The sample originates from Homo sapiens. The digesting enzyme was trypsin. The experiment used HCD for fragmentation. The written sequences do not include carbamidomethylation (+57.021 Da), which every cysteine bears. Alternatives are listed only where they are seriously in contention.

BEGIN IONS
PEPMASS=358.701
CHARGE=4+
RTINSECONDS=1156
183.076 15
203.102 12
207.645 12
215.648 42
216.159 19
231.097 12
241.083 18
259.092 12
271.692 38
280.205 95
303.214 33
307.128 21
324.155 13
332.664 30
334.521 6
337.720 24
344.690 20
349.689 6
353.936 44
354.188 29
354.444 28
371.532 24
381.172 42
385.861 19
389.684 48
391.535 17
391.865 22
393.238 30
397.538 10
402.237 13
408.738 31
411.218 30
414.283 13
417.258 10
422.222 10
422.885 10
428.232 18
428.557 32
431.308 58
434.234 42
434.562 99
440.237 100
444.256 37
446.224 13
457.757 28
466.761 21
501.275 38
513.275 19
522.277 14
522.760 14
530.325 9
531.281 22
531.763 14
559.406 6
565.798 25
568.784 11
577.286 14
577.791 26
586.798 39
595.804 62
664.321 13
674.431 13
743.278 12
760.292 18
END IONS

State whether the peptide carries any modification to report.
No, nothing to report.

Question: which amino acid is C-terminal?
Lysine (K)

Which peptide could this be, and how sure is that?
LKEEEEDKKRK
Conf.: 0.99

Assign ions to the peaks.
207.65 y3-NH3^2; 216.16 y3^2; 231.10 internal EE-CO; 241.08 internal EE-H2O; 259.09 internal EE; 271.69 y4-NH3^2; 280.21 y4^2; 303.21 y2; 337.72 y5^2; 354.44 parent-NH3^4; 393.24 y6-H2O^2; 397.54 y9^3; 402.24 y6^2; 414.28 y3-NH3; 431.31 y3; 440.24 y10^3; 457.76 y7-H2O^2; 466.76 y7^2; 522.28 y8-H2O^2; 531.28 y8^2; 559.41 y4; 586.80 y9-H2O^2; 595.80 y9^2; 674.43 y5

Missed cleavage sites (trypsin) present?
The number of missed sites is 4: after K2, K8, K9 and R10.

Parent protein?
Calreticulin (CALR, P27797), residues 367 to 377.

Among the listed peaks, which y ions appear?
y2, y3, y4, y5, y6, y7, y8, y9 and y10.